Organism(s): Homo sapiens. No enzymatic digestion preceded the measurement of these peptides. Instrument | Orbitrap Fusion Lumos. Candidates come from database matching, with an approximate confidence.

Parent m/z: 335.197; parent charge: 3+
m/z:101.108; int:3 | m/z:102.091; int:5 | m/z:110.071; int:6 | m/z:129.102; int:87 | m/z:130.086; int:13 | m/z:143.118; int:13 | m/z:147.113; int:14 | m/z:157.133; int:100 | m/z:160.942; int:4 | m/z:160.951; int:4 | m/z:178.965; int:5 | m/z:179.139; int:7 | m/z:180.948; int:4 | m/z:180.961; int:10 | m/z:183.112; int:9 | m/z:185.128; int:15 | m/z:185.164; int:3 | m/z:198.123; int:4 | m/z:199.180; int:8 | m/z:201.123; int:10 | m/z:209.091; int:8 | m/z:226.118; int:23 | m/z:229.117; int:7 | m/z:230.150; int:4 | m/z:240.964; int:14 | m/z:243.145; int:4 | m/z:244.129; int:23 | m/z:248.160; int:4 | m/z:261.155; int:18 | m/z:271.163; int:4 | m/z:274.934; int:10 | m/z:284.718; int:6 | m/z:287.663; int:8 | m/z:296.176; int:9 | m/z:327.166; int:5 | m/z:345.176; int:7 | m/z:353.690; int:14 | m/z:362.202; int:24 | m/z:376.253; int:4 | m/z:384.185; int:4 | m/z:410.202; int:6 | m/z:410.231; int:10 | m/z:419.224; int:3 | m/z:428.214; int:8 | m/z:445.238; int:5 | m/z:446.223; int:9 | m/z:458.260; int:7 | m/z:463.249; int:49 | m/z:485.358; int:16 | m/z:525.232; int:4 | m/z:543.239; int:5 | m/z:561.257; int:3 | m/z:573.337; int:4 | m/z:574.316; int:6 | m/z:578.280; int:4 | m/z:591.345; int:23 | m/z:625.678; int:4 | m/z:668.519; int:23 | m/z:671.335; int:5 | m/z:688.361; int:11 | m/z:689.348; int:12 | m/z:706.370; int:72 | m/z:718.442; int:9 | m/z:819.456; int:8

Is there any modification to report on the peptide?
No, nothing to report.

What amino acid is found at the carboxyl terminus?
The residue is lysine (K).

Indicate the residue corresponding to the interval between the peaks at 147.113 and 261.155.
Observed difference: 114.042. Matching residue: asparagine (N). Residue mass: 114.043.

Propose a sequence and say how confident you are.
AILDKTTNK (almost certain)

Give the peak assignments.
Imm-K 101.108; y1-H2O 129.102; y1-NH3 130.086; y1 147.113; a2 157.133; b2 185.128; int LD-CO 201.123; int LD 229.117; int KT 230.150; y2-H2O 243.145; y2-NH3 244.129; y2 261.155; y5-NH3(2+) 287.663; y5(2+) 296.176; y3-NH3 345.176; y6(2+) 353.690; y3 362.202; y7(2+) 410.231; y4-H2O 445.238; y4-NH3 446.223; y8-NH3(2+) 458.260; y4 463.249; y5-H2O 573.337; y5-NH3 574.316; y5 591.345; y6-H2O 688.361; y6-NH3 689.348; y6 706.370; y7 819.456